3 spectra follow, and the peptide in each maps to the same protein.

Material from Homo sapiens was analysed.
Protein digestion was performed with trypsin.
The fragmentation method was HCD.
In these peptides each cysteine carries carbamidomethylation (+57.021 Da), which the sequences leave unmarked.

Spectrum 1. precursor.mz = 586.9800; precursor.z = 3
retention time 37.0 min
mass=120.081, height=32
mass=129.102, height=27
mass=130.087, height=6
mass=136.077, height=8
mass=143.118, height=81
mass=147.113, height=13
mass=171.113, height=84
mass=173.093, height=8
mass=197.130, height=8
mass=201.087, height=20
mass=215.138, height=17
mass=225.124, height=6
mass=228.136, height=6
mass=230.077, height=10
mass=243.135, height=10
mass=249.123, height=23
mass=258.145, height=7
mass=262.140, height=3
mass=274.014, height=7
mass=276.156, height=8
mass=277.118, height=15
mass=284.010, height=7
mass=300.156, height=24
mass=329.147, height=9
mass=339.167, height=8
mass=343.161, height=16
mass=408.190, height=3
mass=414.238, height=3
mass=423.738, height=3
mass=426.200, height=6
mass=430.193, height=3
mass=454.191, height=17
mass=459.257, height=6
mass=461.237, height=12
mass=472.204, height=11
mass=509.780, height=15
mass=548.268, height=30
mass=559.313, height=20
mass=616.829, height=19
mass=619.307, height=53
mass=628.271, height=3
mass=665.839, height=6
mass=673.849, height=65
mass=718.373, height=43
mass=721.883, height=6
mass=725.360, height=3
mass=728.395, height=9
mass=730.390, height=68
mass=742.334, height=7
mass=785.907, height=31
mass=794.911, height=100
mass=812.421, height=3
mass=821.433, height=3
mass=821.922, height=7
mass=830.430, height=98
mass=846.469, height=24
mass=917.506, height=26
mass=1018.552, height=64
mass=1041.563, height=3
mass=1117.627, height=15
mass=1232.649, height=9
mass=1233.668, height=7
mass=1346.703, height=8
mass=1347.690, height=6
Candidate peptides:
1) VAELNDVTAKVASGQEK - almost certain
Peak labels:
129.102,y1-H2O
130.087,y1-NH3
143.118,a2
147.113,y1
171.113,b2
173.093,int. TA
201.087,int. AE
215.138,int. EL-CO
225.124,int. EL-H2O
228.136,int. LN
230.077,int. ND
243.135,int. EL
258.145,y2-H2O
276.156,y2
300.156,b3
329.147,int. NDV
343.161,int. LND
423.738,y8++
430.193,int. NDVT
459.257,y9++
461.237,y4
472.204,int. ELND
509.780,y10++
548.268,y5
559.313,y11++
616.829,y12++
619.307,y6
673.849,y13++
718.373,y7
721.883,y14-NH3++
730.390,y14++
785.907,y15-H2O++
794.911,y15++
821.433,y16-H2O++
821.922,y16-NH3++
830.430,y16++
846.469,y8
917.506,y9
1018.552,y10
1041.563,b10
1117.627,y11
1232.649,y12
1346.703,y13

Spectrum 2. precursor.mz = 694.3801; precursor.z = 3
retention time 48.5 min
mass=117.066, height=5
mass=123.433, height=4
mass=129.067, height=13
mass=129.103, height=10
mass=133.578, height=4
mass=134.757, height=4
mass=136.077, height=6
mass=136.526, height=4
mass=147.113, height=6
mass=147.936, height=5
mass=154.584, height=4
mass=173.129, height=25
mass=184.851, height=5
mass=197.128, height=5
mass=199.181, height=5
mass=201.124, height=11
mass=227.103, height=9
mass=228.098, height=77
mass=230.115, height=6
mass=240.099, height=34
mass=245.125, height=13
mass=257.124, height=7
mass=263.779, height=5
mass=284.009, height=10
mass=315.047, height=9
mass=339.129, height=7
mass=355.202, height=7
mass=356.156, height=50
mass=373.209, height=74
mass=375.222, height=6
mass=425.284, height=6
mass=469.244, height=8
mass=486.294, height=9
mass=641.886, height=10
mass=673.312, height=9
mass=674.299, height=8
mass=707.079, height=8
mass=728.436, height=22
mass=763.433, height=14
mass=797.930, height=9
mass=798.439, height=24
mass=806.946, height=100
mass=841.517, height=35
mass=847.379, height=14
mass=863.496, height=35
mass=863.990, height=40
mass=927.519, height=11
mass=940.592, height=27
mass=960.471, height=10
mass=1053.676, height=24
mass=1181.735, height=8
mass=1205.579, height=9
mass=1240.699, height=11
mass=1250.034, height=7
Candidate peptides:
1) (+42.01)-GQQISDQTQLVINKLPEK - almost certain
Peak labels:
129.103,y1-H2O
147.113,y1
173.129,int. IS-CO
201.124,int. IS
227.103,int. PE
228.098,b2
230.115,int. QT
257.124,int. QQ
339.129,b3-NH3
355.202,y3-H2O
356.156,b3
373.209,y3
469.244,b4
486.294,y4
641.886,y11++
728.436,y6
763.433,y13++
797.930,y14-H2O++
798.439,b14++
806.946,y14++
841.517,y7
863.496,y15++
863.990,y15++ iso1
927.519,y16++
940.592,y8
1053.676,y9
1181.735,y10

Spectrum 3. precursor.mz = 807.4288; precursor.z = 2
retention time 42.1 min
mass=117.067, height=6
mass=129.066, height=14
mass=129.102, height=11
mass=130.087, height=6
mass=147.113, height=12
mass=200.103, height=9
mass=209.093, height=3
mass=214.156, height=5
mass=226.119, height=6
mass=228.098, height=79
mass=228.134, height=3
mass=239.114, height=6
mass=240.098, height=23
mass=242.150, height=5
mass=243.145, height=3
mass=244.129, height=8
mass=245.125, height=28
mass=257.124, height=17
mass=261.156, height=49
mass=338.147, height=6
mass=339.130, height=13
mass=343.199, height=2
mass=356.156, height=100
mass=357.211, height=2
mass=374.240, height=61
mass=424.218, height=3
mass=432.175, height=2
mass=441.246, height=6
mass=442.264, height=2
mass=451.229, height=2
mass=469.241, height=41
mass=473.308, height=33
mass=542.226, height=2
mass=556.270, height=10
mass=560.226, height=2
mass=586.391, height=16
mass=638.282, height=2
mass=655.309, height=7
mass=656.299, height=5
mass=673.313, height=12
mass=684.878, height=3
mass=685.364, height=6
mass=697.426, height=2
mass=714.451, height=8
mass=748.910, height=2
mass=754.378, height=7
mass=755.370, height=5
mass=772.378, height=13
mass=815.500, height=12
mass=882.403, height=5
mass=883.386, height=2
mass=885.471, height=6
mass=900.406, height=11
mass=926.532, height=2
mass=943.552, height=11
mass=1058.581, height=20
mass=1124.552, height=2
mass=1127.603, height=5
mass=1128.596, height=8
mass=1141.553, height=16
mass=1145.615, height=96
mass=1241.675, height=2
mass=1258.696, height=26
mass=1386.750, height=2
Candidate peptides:
1) (+42.01)-GQQISDQTQLVINK - almost certain
Peak labels:
129.102,y1-H2O
130.087,y1-NH3
147.113,y1
200.103,a2
214.156,int. QI-CO
228.098,b2
228.134,int. IN
242.150,int. QI
243.145,y2-H2O
244.129,y2-NH3
257.124,int. QQ
261.156,y2
338.147,b3-H2O
339.130,b3-NH3
343.199,int. TQL
356.156,b3
357.211,y3-NH3
374.240,y3
432.175,int. SDQT
441.246,a4
442.264,int. TQLV
451.229,b4-H2O
469.241,b4
473.308,y4
556.270,b5
586.391,y5
684.878,y12-H2O++
685.364,y12-NH3++
697.426,y6-NH3
714.451,y6
748.910,y13-H2O++
815.500,y7
882.403,b8-H2O
883.386,b8-NH3
900.406,b8
926.532,y8-NH3
943.552,y8
1058.581,y9
1127.603,y10-H2O
1128.596,y10-NH3
1141.553,b10
1145.615,y10
1241.675,y11-NH3
1258.696,y11
1386.750,y12

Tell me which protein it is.
RING finger protein 141 (RNF141, Q8WVD5).

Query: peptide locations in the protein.
GQQISDQTQLVINK (2-15), GQQISDQTQLVINKLPEK (2-19), VAELNDVTAKVASGQEK (42-58).

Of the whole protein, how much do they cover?
Of 230 residues, they cover 35 (15%).